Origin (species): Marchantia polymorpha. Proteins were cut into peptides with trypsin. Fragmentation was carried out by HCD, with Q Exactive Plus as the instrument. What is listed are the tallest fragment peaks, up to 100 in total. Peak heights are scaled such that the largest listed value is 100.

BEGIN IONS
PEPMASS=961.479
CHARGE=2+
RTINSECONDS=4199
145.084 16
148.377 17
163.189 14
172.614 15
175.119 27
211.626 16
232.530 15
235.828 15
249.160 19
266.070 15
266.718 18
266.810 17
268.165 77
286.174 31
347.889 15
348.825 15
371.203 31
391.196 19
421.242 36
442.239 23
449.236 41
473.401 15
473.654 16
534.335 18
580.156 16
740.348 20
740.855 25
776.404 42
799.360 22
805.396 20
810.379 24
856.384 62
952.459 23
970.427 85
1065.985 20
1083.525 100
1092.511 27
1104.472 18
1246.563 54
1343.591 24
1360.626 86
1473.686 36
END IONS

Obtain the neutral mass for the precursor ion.
From (m/z − 1.00728) × 2 we get 1920.943 Da.

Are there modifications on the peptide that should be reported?
Nope.

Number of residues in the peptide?
Number of residues: 18.

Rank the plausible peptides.
ATLYLNYLNGGGNEAHSK
Match confidence: 0.90

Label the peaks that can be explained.
y11 = 1083.525 | y13 = 1360.626 | y10 = 970.427 | b3-18 = 268.165 | y9 = 856.384 | y12 = 1246.563 | b4 = 449.236 | a4 = 421.242 | y14 = 1473.686 | b3 = 286.174 | y3 = 371.203 | y15-17^2 = 810.379 | y13-17 = 1343.591 | y4 = 442.239 | prec-18^2 = 952.459 | y8 = 799.360 | YLN internal = 391.196

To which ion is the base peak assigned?
The peak at m/z 1083.525 belongs to y11, i.e. the last 11 residues (LNGGGNEAHSK), charge 1+.